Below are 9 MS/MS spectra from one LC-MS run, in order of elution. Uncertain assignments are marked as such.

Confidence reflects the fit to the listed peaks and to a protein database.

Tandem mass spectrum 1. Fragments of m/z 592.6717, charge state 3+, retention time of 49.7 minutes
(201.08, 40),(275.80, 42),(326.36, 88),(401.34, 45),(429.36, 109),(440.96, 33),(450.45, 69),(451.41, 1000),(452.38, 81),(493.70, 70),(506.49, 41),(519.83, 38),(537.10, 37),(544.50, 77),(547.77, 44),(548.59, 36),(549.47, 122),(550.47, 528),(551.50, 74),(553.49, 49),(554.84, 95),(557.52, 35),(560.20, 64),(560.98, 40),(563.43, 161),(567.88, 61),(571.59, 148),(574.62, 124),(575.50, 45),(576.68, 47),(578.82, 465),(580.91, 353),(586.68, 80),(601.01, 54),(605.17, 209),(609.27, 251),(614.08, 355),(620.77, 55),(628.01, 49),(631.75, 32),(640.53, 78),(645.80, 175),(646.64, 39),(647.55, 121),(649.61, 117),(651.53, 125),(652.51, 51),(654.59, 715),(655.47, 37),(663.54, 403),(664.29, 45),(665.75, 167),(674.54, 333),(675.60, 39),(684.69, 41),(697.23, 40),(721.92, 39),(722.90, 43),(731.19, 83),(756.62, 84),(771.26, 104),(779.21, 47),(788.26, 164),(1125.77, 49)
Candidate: SNNIFLHEGLTVK[TMTpro] (confidence 0.99)
Modified residues: a TMTpro tag on K13
Explained intensity: 57%
Fragment ions:
ion	m/z
y1 +K[TMTpro]	451.41
y2 +V	550.47
y2++	275.80
y3 +T	651.53
y3++	326.36
y7++	544.50
y8++ +L	601.01
y9++ +F	674.54
y10++ +I	731.19
y11++ +N	788.26
b4	429.36
b10	1125.77
b10++	563.43
b11++ +T	614.08
b12++ +V	663.54
y9-H2O++	665.75
b11-H2O++	605.17
b12-H2O++	654.59
y1 iso1	452.38
y2 iso1	551.50
y3 iso1	652.51

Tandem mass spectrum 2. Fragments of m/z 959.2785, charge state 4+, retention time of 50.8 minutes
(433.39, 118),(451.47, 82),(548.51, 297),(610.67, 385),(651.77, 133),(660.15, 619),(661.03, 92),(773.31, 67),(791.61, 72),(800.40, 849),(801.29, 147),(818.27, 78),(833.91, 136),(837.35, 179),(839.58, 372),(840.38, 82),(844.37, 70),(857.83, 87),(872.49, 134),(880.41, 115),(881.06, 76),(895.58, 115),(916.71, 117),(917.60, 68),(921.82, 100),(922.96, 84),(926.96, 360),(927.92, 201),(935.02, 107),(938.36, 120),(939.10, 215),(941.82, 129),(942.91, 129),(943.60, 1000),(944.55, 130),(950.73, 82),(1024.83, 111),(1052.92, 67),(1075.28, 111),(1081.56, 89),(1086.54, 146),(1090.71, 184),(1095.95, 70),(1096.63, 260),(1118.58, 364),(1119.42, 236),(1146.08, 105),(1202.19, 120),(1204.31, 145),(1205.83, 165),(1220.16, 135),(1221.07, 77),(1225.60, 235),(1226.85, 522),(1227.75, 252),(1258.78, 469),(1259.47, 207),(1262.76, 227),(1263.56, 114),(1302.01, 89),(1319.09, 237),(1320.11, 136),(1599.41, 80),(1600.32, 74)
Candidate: [TMTpro]-QK[TMTpro]PQEVPQEN[Deamidated]GM[Oxidation]EDPSISFSK[TMTpro]PK[TMTpro] (confidence 0.90); else [TMTpro]-QK[TMTpro]PQEVPQ[Deamidated]ENGM[Oxidation]EDPSISFSK[TMTpro]PK[TMTpro] (confidence 0.05)
Modified residues: a TMTpro tag on the N-terminus, a TMTpro tag on K2, deamidation on N10, oxidation on M12, a TMTpro tag on K21 and a TMTpro tag on K23
Explained intensity: 41%
Species: Homo sapiens
Fragment ions for the leading candidate:
ion	m/z
y1 +K[TMTpro]	451.47
y2 +P	548.51
y6++	651.77
y9++ +PSI	800.40
y10++ +D	857.83
y14++	1081.56
y15++ +E	1146.08
y17++ +PQ	1258.78
y17+++	839.58
b4	1090.71
b5++ +E	610.67
b6 +V	1319.09
b6++	660.15
b9++ +PQE	837.35
b14++	1118.58
b21+++	1096.63
y6 or b18-H2O++	1302.01
b6 iso1	1320.11

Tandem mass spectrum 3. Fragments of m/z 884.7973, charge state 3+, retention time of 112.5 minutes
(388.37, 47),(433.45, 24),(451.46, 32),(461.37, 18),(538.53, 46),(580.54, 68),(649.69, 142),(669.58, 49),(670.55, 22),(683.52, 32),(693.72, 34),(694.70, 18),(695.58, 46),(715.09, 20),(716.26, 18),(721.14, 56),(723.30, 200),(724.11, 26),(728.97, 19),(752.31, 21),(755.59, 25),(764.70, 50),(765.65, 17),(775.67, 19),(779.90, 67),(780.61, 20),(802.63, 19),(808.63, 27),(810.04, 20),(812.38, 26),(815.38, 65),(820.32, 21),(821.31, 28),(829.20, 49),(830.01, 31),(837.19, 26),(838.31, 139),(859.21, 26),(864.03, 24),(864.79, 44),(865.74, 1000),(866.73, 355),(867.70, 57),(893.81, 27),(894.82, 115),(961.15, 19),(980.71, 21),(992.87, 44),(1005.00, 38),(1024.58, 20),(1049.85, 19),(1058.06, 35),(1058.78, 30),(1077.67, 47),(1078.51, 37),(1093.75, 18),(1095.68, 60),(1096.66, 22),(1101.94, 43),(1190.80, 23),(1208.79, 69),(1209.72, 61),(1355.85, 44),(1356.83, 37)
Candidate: DGIDDESYEAIFK[TMTpro]PVMSK[TMTpro] (confidence 0.99)
Modified residues: a TMTpro tag on K13 and a TMTpro tag on K18
Explained intensity: 63%
Species: Homo sapiens
Fragment ions:
ion	m/z
y1 +K[TMTpro]	451.46
y2 +S	538.53
y3 +M	669.58
y5 +PV	865.74
y6++ +K[TMTpro]	649.69
y7++ +F	723.30
y9++ +AI	815.38
y12++ +SYE	1005.00
b9	1024.58
b10 +A	1095.68
b11 +I	1208.79
b12 +F	1355.85
b13++ +K[TMTpro]	894.82
b15++ +PV	992.87
b17++ +MS	1101.94
y3 iso1	670.55
y5 iso1	866.73
b10 iso1	1096.66
b11 iso1	1209.72
b12 iso1	1356.83

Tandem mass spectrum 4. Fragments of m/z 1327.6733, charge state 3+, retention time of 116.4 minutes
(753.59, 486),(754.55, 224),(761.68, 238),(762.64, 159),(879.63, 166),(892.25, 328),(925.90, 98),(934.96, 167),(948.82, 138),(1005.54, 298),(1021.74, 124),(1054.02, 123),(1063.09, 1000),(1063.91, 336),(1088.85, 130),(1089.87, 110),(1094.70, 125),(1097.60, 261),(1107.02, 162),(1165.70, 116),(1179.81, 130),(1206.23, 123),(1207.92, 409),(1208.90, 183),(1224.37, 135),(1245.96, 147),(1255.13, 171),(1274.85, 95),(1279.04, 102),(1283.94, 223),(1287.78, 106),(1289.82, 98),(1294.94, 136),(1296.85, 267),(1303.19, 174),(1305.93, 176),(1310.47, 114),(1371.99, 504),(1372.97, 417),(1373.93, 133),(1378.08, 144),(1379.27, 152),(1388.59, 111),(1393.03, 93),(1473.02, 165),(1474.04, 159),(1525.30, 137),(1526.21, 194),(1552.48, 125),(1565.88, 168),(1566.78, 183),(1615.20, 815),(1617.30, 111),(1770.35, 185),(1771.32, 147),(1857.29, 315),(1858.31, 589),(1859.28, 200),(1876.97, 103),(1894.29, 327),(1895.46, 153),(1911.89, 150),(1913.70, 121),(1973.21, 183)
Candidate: [TMTpro]-SQEMVTGGILGPGN[Deamidated]HLLDSPSLTPGEYGDSPVPTPR (confidence 0.75)
Fragment ions:
ion	m/z
y7	753.59
y10 +YGD	1088.85
y12 +GE	1274.85
y13 +P	1371.99
y17	1770.35
y18 +S	1857.29
b5	879.63
b8 +TGG	1094.70
b9 +I	1207.92
b11 +LG	1378.08
b18++	1063.09
b19++ +S	1107.02
b23++	1305.93
b29++	1615.20
y9 or y27+++	925.90
y14 or y29++	1473.02
y7 iso1	754.55
y10 iso1	1089.87
b9 iso1	1208.90
y13 iso1	1372.97
y17 iso1	1771.32

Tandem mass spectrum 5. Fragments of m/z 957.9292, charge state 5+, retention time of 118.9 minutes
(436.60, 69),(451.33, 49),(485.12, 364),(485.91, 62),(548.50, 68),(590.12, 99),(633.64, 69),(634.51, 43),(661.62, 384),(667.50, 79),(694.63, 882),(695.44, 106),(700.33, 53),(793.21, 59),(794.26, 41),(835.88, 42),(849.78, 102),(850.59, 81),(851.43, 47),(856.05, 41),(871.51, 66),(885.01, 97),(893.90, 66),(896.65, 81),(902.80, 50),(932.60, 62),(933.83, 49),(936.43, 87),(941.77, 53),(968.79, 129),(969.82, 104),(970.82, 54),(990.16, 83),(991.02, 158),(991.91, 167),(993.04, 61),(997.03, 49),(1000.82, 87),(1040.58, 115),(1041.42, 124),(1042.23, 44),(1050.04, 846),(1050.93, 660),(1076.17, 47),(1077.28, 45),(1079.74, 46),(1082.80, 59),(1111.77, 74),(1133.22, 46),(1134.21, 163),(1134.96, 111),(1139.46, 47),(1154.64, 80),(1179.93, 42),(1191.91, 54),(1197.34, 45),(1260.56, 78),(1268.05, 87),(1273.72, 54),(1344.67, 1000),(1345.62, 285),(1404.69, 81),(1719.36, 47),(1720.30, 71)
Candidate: [TMTpro]-EVEQPRPQDSNLSLTVPAPTVAATPQLVTSSSPLPPPEPK[TMTpro] with an M+2 precursor (confidence 0.40); else [TMTpro]-EVEQPRPQDSN[Deamidated]LSLTVPAPTVAATPQLVTSSSPLPPPEPK[TMTpro] with an M+1 precursor (confidence 0.30); else [TMTpro]-EVEQPRPQ[Deamidated]DSNLSLTVPAPTVAATPQLVTSSSPLPPPEPK[TMTpro] with an M+1 precursor (confidence 0.05)
Fragment ions for the leading candidate:
ion	m/z
y1 +K[TMTpro]	451.33
y2 +P	548.50
y5 +PPE	871.51
y6 +P	968.79
y6++	485.12
y8++ +PL	590.12
b12++	849.78
b16++	1050.04
y17++ or b16-H2O++	1040.58
b23-H2O++ or b23-NH3++	1344.67

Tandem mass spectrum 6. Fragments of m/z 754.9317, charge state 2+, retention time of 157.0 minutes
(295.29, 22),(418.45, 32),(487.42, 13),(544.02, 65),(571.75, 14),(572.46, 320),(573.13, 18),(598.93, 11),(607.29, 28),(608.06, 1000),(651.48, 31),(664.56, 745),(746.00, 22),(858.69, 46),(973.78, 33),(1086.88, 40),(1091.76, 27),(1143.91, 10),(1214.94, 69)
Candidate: [TMTpro]-LPETIDLGALY (confidence 0.90)
Modified residues: a TMTpro tag on the N-terminus
Explained intensity: 13%
Species: Homo sapiens
Fragment ions:
ion	m/z
y2 +LY	295.29
y6	651.48
y10	1091.76
b1 +[TMTpro]-L	418.45
b5	858.69
b6 +D	973.78
b7 +L	1086.88
b8 +G	1143.91
b9 +A	1214.94
parent-H2O++	746.00

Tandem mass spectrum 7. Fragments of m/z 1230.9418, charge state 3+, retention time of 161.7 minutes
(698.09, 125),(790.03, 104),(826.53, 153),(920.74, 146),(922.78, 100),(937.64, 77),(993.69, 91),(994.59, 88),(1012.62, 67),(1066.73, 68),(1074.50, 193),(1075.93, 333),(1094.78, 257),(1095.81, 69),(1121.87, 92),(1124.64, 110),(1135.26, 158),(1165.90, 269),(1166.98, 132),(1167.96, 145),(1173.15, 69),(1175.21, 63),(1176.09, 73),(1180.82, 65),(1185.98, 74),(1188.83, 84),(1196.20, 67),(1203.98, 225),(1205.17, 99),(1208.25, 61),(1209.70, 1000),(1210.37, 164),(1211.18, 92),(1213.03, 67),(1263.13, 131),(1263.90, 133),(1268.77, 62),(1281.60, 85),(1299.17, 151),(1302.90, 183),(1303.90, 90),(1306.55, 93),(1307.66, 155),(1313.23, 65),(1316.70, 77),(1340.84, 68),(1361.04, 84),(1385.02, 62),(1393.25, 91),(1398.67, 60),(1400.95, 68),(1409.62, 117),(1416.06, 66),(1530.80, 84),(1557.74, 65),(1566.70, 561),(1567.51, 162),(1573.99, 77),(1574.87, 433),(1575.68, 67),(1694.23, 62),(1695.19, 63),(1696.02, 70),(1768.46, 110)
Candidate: [TMTpro]-EM[Oxidation]QEVETNLQEVVFDYLHATAYQNTALGR with an M+1 precursor (confidence 0.80); else [TMTpro]-EM[Oxidation]QEVETN[Deamidated]LQEVVFDYLHATAYQNTALGR (confidence 0.05)
Species: Homo sapiens
Fragment ions for the leading candidate:
ion	m/z
y8	922.78
y9 +A	993.69
y10 +T	1094.78
y11 +A	1165.90
y12 +H	1302.90
y13 +L	1416.06
y14++ +Y	790.03
y15 +D	1694.23
b5	937.64
b6 +E	1066.73
b7 +T	1167.96
b21++	1385.02
y19-H2O++	1075.93
b5-NH3	920.74
b17-H2O++	1185.98
y10 iso1	1095.81
y11 iso1	1166.98
y12 iso1	1303.90
y15 iso1	1695.19

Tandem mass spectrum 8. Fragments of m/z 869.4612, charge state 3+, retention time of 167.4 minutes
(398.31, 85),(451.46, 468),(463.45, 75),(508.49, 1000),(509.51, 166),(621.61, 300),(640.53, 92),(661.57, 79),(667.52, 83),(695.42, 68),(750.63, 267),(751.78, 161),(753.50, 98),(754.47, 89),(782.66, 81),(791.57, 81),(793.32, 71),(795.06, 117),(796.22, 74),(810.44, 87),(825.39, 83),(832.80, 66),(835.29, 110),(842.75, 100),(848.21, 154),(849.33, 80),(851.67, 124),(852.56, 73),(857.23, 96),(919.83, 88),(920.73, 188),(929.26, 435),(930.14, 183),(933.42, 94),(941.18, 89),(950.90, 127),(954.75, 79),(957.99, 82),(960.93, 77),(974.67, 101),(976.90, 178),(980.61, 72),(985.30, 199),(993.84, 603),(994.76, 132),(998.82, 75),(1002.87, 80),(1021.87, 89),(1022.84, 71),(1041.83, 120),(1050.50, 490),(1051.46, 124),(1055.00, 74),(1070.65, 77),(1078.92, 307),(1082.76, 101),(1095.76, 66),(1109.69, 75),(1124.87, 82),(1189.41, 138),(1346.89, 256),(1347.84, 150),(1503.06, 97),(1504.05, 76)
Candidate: [TMTpro]-GTGFDGDQC[Trioxidation]LGVQLLELGK[TMTpro] (confidence 0.85)
Modified residues: a TMTpro tag on the N-terminus, trioxidation on C9 and a TMTpro tag on K19
Explained intensity: 49%
Species: Homo sapiens
Fragment ions:
ion	m/z
y1 +K[TMTpro]	451.46
y2 +G	508.49
y3 +L	621.61
y4 +E	750.63
y6 +LL	976.90
b2 +[TMTpro]-GT	463.45
b4 +GF	667.52
b5 +D	782.66
b7 +GD	954.75
b8 +Q	1082.76
b15++	929.26
b16++ +E	993.84
b17++ +L	1050.50
b18++ +G	1078.92
y2 iso1	509.51
y4 iso1	751.78

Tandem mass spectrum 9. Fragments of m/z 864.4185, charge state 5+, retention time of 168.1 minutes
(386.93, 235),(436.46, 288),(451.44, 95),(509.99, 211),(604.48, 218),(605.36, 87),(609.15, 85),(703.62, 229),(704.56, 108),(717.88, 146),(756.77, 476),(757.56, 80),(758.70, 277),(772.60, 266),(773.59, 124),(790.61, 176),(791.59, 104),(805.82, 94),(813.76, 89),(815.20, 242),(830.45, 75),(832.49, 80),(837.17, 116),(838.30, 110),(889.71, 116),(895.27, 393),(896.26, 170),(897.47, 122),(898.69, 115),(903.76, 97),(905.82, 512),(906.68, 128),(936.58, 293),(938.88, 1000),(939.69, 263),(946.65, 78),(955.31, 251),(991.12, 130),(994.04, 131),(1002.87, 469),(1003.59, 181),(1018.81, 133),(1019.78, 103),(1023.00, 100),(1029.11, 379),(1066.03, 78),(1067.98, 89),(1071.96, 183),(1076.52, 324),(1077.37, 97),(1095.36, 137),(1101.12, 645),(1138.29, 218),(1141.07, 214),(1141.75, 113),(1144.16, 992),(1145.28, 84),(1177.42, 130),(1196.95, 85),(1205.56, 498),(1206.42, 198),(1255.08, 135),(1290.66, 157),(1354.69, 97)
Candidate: [TMTpro]-LGEVSVESENYVQAVEEFQSC[Carbamidomethyl]LN[Deamidated]LQEQYLEAHDR (confidence 0.35); else [TMTpro]-LGEVSVESENYVQAVEEFQSC[Carbamidomethyl]LNLQEQ[Deamidated]YLEAHDR (confidence 0.30); else [TMTpro]-LGEVSVESENYVQAVEEFQSC[Carbamidomethyl]LNLQ[Deamidated]EQYLEAHDR (confidence 0.25)
Species: Homo sapiens
Fragment ions for the leading candidate:
ion	m/z
y14++	895.27
y15++ +S	938.88
y16++ +Q	1002.87
y17++ +F	1076.52
y18++ +E	1141.07
y19++ +E	1205.56
y20++ +V	1255.08
y20+++	837.17
y21++ +A	1290.66
y22++ +Q	1354.69
y23+++ +V	936.58
y24+++ +Y	991.12
y25+++ +N	1029.11
y26+++ +E	1071.96
y27+++ +S	1101.12
y28+++ +E	1144.16
b3 +[TMTpro]-LGE	604.48
b4 +V	703.62
b5 +S	790.61
b6 +V	889.71
y26-H2O+++	1066.03
b3 iso1	605.36
b4 iso1	704.56
b5 iso1	791.59

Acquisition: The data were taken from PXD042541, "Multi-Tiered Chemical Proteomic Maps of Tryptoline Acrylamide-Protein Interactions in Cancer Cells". The origin of the sample is Homo sapiens. Human cancer cells treated with alkynylated stereoprobes; labelled proteins enriched and analysed by multiplexed chemoproteomic LC-MS/MS on Orbitrap Fusion/Eclipse. Conditions of this sample: strain: Ramos; material: cells. Digestion of the proteins employed trypsin. Fragmentation type: CID. Fragments were measured at unit resolution, so match them within 0.5 m/z.